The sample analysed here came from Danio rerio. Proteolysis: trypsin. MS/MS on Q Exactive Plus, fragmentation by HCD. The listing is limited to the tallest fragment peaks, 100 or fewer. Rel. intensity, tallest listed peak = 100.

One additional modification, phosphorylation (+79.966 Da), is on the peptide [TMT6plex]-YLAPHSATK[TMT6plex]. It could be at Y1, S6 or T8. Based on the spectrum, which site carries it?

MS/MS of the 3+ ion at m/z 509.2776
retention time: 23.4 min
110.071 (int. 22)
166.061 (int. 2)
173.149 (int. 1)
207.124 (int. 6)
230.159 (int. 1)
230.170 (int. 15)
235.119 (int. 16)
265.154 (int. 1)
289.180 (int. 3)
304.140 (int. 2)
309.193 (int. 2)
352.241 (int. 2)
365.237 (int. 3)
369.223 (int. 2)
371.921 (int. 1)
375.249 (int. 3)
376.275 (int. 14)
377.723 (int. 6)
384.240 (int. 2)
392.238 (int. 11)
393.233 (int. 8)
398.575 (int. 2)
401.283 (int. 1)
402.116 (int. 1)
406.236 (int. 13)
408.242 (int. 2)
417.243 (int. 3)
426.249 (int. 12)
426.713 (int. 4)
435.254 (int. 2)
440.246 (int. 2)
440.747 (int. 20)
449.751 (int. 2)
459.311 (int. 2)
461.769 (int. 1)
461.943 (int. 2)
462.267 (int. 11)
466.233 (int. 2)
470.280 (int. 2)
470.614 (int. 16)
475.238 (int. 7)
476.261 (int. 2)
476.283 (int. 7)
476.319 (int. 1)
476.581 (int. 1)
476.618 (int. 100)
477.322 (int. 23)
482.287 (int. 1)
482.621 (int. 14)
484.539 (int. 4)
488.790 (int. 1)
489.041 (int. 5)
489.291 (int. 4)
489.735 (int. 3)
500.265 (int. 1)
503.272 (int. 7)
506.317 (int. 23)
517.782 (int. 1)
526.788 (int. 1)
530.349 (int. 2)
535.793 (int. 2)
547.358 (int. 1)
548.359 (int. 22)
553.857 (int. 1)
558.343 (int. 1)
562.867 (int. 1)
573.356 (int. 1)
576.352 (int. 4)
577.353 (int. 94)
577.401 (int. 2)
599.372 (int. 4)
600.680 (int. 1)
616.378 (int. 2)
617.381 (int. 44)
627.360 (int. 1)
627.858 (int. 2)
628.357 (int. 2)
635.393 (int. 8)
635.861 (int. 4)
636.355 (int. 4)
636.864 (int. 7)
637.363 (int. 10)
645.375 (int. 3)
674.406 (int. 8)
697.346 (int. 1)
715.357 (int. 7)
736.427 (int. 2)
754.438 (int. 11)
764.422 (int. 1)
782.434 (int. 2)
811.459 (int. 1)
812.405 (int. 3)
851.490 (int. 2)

It sits on S6: [TMT6plex]-YLAPHS[Phospho]ATK[TMT6plex]. y2 at 477.322, b6++ at 489.735 and y3 at 548.359 will fit S6 but will not fit T8. Judged by b5++ at 406.236, b2 at 506.317 and b3 at 577.353, the fit is to S6 and not to Y1.

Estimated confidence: confident, 99%
Marked peaks:
110.071	immonium H
207.124	int. PH-CO
230.159	y2-H2O++
230.170	tag ion
235.119	int. PH
309.193	y4-H3PO4++
365.237	a1
376.275	y1
377.723	y5-H3PO4++
393.233	b1
402.116	int. PHS[Phospho]
406.236	b5++
426.249	y6-H3PO4++
426.713	y5++
440.747	b6-H3PO4++
459.311	y2-H2O
461.769	y7-H3PO4++
466.233	y6-H2O++
475.238	y6++
476.261	b7-H3PO4++
476.618	parent-H3PO4+++
477.322	y2
489.735	b6++
503.272	parent-H2O+++
506.317	b2
526.788	b8-H3PO4++
530.349	y3-H2O
548.359	y3
577.353	b3
617.381	y4-H3PO4
674.406	b4
697.346	y4-H2O
715.357	y4
754.438	y5-H3PO4
811.459	b5
851.490	y6-H3PO4